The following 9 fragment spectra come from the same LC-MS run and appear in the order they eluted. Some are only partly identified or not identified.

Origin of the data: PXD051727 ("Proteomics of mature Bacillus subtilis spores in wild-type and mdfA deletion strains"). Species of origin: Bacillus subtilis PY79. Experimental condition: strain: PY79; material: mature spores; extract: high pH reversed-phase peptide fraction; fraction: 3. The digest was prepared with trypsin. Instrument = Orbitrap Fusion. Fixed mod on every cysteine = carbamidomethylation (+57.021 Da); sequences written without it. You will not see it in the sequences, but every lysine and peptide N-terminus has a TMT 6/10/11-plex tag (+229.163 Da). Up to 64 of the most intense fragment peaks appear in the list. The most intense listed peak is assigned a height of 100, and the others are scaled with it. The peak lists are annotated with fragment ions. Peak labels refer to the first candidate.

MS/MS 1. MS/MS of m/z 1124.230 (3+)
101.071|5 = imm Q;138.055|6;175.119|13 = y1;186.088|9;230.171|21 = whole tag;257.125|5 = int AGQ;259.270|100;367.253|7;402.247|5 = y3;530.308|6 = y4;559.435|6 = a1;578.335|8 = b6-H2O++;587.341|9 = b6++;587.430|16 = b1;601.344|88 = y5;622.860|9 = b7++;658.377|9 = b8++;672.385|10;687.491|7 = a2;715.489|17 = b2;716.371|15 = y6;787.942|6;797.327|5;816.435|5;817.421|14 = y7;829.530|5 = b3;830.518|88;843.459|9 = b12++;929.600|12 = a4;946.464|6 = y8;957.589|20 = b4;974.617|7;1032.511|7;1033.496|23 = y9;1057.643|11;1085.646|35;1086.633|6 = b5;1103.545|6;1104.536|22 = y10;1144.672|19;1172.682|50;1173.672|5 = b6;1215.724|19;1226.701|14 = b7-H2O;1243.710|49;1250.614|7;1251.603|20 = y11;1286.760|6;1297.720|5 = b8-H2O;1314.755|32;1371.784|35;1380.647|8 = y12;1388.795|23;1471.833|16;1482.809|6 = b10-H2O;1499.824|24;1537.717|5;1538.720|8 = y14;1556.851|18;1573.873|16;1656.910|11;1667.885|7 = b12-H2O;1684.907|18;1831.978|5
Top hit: KQNQQ(+0.98)SAAGQGQFGTEFASETN(+0.98)AQQVR (doubtful, 35%); or KQNQQSAAGQGQFGTEFASETN(+0.98)AQQVR at M+1 (doubtful, 25%); or KQN(+0.98)QQSAAGQGQFGTEFASETN(+0.98)AQQVR (doubtful, 25%); or KQNQQSAAGQGQ(+0.98)FGTEFASETN(+0.98)AQQVR (doubtful, 5%)
Species: Bacillus subtilis

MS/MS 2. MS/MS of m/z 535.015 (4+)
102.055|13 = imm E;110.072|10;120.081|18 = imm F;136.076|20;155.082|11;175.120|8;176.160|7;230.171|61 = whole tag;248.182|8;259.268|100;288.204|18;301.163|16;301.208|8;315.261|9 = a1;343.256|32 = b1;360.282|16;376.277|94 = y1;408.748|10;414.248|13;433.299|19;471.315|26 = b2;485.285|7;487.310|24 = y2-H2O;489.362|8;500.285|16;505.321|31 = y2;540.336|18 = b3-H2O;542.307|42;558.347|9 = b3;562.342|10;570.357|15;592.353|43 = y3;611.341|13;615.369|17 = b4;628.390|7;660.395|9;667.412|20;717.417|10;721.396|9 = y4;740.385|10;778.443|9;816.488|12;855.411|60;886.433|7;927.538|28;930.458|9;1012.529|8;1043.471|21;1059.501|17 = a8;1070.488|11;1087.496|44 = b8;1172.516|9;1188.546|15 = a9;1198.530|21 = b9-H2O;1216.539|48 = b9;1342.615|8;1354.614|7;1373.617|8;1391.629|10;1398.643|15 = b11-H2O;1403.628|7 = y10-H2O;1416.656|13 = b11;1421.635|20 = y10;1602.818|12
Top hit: LQSGTGFEELSESEK with a calcium ion in place of two protons (+37.947 Da); the site is not settled (fairly confident, 90%)
Species: Bacillus subtilis

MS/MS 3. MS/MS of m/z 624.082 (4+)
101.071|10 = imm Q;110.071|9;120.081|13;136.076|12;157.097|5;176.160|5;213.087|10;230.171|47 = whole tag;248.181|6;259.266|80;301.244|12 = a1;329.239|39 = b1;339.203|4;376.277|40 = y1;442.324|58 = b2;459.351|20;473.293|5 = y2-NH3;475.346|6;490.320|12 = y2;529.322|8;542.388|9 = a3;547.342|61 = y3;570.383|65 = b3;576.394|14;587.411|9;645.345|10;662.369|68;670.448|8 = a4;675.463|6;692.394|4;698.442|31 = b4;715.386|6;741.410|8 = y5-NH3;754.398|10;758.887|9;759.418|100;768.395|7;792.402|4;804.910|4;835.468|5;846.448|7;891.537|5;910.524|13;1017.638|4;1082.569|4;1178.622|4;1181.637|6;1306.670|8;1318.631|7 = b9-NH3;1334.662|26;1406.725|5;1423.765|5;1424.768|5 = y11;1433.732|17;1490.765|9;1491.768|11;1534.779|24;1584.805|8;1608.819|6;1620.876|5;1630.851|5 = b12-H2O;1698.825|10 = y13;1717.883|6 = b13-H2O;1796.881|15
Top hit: VLQQPNCLEVTISPNGNK with an aluminium ion in place of three protons (+23.958 Da) (unlocalised) (fairly confident, 90%)
Species: Bacillus subtilis

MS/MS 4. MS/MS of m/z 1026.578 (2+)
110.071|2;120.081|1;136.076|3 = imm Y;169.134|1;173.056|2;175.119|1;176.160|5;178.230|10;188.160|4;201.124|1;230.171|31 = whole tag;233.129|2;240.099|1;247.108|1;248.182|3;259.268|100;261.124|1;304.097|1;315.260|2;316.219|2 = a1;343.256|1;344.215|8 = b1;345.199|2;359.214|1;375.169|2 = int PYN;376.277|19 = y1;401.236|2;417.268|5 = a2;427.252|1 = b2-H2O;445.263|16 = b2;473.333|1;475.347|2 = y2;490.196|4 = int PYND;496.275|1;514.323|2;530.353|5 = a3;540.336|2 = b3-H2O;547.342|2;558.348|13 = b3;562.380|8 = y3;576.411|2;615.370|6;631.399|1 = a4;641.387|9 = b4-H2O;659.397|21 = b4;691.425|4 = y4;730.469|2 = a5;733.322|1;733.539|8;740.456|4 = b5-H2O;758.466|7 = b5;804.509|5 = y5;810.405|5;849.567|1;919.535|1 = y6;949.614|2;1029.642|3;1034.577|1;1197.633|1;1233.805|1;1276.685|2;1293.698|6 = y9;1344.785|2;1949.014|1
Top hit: NTITVPYNDLESVK at M+1 (confident, 98%)
Intensity explained: 49%; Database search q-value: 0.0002; Species: Bacillus subtilis; Order not shown by the fragments: P6-N8

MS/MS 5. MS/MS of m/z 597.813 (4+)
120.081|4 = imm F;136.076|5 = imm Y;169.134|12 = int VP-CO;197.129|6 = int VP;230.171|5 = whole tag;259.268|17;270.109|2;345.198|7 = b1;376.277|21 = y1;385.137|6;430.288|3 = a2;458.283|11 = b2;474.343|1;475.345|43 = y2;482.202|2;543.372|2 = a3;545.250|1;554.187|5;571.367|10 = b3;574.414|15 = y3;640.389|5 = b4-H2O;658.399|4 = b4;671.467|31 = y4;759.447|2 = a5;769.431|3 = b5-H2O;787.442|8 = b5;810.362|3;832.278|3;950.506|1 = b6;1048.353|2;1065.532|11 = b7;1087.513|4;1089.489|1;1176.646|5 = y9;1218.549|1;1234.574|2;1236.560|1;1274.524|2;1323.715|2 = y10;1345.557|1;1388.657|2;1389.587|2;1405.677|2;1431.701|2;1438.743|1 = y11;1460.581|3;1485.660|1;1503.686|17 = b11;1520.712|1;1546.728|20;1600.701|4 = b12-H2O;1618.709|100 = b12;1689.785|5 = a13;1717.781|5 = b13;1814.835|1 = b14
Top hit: DLLSEYDFPGDDVPVVK with a sodium ion in place of a proton (+21.982 Da) (unlocalised) (fairly confident, 90%)
Species: Bacillus subtilis

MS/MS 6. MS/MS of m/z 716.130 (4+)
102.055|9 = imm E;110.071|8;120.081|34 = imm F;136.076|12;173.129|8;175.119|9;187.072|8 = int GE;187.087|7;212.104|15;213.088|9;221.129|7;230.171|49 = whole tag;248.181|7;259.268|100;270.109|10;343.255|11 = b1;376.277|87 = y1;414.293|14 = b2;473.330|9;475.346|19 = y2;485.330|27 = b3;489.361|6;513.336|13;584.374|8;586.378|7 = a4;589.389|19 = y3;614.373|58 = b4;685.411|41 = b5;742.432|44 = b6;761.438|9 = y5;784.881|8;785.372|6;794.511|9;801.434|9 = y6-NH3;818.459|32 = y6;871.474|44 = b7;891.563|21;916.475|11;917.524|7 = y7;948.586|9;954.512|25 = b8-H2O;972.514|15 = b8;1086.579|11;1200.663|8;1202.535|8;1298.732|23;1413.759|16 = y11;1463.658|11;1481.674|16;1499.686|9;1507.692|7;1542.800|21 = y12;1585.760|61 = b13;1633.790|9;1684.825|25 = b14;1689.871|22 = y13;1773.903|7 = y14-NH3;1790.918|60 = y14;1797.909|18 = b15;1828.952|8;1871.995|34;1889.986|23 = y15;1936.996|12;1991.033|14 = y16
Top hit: LAAEAGETVTFEDVLFVGGDNVK + a sodium ion in place of a proton (+21.982 Da) (site open) (fairly confident, 90%)
Species: Bacillus subtilis

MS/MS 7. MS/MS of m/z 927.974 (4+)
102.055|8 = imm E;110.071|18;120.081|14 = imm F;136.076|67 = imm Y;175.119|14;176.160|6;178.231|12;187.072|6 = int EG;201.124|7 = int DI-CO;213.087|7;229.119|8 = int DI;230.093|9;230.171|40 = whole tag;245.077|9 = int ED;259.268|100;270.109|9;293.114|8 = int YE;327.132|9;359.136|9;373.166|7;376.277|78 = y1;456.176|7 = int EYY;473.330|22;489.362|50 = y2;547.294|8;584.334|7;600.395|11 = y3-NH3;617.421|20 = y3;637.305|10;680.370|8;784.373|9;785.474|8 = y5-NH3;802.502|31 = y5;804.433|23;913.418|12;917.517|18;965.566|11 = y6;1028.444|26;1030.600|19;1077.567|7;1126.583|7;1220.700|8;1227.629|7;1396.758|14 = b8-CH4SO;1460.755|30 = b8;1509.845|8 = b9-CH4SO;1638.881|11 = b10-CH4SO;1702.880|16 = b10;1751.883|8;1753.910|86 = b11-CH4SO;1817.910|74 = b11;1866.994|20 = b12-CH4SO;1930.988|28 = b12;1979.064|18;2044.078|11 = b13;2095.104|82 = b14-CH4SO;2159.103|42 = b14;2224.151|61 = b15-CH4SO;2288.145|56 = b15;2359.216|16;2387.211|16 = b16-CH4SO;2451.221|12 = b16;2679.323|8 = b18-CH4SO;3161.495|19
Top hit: M(+15.99)YETEGFKLEDILDEYYEYGQQIK at M+1 (confident, 99%)
Intensity explained: 68%; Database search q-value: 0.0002; Species: Bacillus subtilis; Order not shown by the fragments: M1-K8, L9-E10, Y17-E18, G20-Q21

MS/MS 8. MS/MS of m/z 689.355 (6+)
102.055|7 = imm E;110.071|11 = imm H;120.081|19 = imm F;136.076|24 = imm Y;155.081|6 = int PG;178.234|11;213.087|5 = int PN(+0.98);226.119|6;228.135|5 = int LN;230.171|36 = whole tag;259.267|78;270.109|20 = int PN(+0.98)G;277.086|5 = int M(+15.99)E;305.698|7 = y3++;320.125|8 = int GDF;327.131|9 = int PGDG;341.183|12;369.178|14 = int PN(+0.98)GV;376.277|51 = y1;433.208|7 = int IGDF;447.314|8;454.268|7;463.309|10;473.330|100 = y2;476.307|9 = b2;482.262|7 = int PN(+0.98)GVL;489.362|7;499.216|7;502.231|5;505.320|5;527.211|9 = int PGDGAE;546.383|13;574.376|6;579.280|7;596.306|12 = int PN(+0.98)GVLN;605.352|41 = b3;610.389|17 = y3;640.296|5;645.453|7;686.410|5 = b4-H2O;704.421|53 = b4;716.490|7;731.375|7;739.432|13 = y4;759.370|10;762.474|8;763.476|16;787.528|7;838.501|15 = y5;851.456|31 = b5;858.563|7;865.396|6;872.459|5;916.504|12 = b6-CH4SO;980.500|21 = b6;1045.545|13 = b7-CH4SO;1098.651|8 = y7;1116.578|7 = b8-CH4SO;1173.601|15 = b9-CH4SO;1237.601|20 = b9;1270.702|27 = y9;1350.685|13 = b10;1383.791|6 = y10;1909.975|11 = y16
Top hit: FVEVM(+15.99)EEAGLPN(+0.98)GVLNYIPGDGAEIGDFLVEHPK (leaning, 70%); or FVEVM(+15.99)EEAGLPNGVLN(+0.98)YIPGDGAEIGDFLVEHPK (doubtful, 15%)
Species: Bacillus subtilis

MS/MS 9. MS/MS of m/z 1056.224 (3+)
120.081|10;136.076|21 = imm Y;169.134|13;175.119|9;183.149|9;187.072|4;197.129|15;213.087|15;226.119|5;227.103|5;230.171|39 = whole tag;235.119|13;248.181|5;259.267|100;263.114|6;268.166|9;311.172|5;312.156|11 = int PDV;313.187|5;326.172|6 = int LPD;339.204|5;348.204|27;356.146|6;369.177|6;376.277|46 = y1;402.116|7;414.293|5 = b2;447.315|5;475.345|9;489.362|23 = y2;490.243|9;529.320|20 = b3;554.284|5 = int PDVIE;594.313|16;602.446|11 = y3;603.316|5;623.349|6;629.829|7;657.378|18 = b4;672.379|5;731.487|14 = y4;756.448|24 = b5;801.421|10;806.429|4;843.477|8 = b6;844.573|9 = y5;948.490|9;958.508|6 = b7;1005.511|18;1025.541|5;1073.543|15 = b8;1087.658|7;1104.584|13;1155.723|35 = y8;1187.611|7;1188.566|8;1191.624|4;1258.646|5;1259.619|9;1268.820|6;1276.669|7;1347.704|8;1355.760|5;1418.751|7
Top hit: AIDQVSN(+0.98)DNAQGEYYLPDVIEILK (fairly confident, 90%)
Intensity explained: 40%; Species: Bacillus subtilis; Order not shown by the fragments: A1-I2, N9-L16, P17-V19